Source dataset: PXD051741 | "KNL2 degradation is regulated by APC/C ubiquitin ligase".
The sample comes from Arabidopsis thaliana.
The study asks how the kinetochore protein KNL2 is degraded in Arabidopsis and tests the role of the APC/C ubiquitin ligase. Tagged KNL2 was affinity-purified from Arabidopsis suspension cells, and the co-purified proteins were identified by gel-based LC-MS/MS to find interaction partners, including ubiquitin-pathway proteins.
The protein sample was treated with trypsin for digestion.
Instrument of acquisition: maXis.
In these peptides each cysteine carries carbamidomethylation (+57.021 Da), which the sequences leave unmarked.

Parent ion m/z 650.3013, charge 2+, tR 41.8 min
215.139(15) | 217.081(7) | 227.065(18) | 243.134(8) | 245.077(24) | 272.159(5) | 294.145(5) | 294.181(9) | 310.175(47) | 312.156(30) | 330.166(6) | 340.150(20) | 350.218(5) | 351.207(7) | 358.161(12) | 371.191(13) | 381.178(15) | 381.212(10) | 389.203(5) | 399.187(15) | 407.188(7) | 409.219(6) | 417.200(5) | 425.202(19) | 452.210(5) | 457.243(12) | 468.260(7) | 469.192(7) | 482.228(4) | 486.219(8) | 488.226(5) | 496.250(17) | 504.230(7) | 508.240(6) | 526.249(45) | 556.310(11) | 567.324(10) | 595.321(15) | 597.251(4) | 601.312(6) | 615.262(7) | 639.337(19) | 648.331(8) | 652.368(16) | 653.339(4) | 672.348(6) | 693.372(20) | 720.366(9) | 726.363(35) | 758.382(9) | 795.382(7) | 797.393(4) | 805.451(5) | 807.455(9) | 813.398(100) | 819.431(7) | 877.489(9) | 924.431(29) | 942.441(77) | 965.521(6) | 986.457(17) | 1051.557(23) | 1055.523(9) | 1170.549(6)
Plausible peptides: {"EDIESSLTDYK": "99%"}
Theoretical neutral mass: 1298.5878 Da; Bonds covered: 9 of 10; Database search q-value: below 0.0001; Source protein: Tetratricopeptide SHNi-TPR domain-containing protein (AXX17_At4g42380, A0A178UT22)
Ions assigned: 215.139 int(LT) | 217.081 a2 | 227.065 b2-H2O | 243.134 int(IE) | 245.077 b2 | 310.175 y2 | 330.166 a3 | 340.150 b3-H2O | 358.161 b3 | 389.203 int(SSLT) | 407.188 y3-H2O | 417.200 int(IESS) | 425.202 y3 | 469.192 b4-H2O | 508.240 y4-H2O | 526.249 y4 | 639.337 y5 | 726.363 y6 | 795.382 y7-H2O | 813.398 y7 | 924.431 y8-H2O | 942.441 y8 | 1055.523 y9 | 1170.549 y10